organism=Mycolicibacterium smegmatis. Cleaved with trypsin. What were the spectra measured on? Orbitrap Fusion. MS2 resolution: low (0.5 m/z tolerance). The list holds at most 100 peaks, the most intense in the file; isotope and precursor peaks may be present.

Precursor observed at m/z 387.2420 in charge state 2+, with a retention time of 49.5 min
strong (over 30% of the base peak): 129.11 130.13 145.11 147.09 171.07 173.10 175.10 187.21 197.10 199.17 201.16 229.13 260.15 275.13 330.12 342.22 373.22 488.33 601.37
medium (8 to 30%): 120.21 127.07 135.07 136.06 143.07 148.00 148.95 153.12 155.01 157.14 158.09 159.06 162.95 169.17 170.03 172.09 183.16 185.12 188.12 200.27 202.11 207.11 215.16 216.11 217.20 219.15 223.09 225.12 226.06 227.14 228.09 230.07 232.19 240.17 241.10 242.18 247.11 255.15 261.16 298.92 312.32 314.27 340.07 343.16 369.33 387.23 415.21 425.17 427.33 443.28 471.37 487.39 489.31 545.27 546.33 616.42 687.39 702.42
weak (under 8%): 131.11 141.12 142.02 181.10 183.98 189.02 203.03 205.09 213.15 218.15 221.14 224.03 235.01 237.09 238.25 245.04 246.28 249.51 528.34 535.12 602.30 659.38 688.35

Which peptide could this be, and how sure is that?
#1 ATLDLLK (0.99)

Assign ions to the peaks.
129.11 (y1-H2O) | 145.11 (a2) | 147.09 (y1) | 155.01 (b2-H2O) | 173.10 (b2) | 242.18 (y2-H2O) | 260.15 (y2) | 373.22 (y3) | 488.33 (y4) | 489.31 (y4 13C) | 601.37 (y5) | 602.30 (y5 13C) | 702.42 (y6)